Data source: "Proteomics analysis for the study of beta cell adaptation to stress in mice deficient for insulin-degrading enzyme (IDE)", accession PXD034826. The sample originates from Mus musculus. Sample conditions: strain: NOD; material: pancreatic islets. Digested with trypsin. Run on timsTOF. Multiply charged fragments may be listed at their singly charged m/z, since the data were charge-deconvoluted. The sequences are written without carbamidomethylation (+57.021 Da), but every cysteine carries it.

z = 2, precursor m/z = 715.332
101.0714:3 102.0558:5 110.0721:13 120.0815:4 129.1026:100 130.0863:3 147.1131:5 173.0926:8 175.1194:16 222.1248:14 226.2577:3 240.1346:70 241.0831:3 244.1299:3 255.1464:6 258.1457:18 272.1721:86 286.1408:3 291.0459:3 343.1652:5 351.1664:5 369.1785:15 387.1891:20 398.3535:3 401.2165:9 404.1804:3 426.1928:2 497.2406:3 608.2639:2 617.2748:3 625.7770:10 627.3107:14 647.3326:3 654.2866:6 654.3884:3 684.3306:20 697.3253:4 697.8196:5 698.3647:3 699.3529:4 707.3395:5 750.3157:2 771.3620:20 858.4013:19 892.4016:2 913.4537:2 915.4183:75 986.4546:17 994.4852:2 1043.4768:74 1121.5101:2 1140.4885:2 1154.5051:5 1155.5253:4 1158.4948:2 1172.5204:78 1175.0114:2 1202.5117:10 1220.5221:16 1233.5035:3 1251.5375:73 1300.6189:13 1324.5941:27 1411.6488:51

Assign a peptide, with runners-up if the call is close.
- EKEGAGSSGPEEPR - 0.99

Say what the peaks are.
175.1194 (y1); 272.1721 (y2); 401.2165 (y3); 627.3107 (y5); 684.3306 (y6); 771.3620 (y7); 858.4013 (y8); 915.4183 (y9); 986.4546 (y10); 1043.4768 (y11); 1172.5204 (y12); 1300.6189 (y13); 258.1457 (b2); 387.1891 (b3); 1158.4948 (b12); 255.1464 (y2-17); 1154.5051 (y12-18); 240.1346 (b2-18); 369.1785 (b3-18); 497.2406 (b5-18); 1140.4885 (b12-18); 102.0558 (a1)